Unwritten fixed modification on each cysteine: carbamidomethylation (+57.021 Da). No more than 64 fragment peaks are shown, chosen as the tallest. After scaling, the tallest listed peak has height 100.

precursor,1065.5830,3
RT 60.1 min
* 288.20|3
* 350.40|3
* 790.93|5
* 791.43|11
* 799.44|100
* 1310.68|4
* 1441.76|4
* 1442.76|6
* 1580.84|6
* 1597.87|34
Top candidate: no reliable match
Measured neutral mass: 3193.727 Da

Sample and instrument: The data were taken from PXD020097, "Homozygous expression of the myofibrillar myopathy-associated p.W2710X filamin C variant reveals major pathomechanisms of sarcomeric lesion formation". Origin (species): Mus musculus. The sample: material: soleus muscle fiber sarcoplasm, laser-microdissected; extract: tryptic digest. Protease used: trypsin. The mass spectrometer used for acquisition was Q Exactive.